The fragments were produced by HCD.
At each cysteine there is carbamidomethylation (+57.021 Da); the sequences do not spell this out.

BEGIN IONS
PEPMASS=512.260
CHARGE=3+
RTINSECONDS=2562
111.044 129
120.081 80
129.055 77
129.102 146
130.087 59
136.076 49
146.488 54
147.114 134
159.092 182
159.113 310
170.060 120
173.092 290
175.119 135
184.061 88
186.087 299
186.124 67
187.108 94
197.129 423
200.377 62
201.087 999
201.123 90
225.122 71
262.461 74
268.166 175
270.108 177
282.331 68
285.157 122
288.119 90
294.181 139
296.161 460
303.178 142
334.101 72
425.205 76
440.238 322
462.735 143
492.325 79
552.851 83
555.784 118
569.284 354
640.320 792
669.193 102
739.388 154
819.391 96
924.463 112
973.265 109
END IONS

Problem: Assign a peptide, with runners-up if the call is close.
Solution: (pyro)-QLAESVANVAEHQR, probability 99%

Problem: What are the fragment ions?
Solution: 159.113 = SV-CO internal | 173.092 = AE-CO internal | 175.119 = y1+ | 186.087 = AN internal | 187.108 = SV internal | 197.129 = a2+ | 201.087 = AE internal | 225.122 = b2+ | 268.166 = a3+ | 270.108 = AES-H2O internal | 285.157 = VAN internal | 288.119 = AES internal | 296.161 = b3+ | 303.178 = y2+ | 425.205 = b4+ | 440.238 = y3+ | 462.735 = y8++ | 555.784 = y10++ | 569.284 = y4+ | 640.320 = y5+ | 739.388 = y6+ | 924.463 = y8+

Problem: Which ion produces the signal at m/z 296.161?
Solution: The peak at m/z 296.161 is assigned to b3+, which represents the first 3 residues (QLA), charge 1+.

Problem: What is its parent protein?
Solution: Epidermal growth factor receptor kinase substrate 8 (EPS8, Q12929), residues 455 to 468.